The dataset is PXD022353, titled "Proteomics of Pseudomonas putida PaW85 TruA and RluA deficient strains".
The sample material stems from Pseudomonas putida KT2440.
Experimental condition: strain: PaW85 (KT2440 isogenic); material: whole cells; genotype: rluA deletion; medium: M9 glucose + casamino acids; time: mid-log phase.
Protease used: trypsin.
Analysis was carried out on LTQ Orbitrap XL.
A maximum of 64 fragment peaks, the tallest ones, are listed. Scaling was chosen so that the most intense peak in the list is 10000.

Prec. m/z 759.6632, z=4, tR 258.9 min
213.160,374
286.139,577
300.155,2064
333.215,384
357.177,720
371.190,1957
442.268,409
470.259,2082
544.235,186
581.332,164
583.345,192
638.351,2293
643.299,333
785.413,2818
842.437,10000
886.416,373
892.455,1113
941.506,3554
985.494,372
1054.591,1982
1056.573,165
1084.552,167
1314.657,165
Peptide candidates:
- ALDAVIESVTGALKQGDDVVLVGFGTFSVK, fairly high, 90%
Modified residues: none; Chemical formula: C137H223N33O44; Calculated monoisotopic mass: 3034.6227 Da; Cleavages seen: 12 of 29; Protein match: DNA-binding protein HU-beta (hupB, Q88KI7); Species: Pseudomonas putida
Assigned peaks:
  333.22 y3
  581.33 y5
  638.35 y6
  785.41 y7
  842.44 y8
  941.51 y9
  1054.59 y10
  300.16 b3
  371.19 b4
  470.26 b5
  583.35 b6
  892.46 b18 2+
  442.27 a5
  213.16 int. VI
  286.14 int. DAV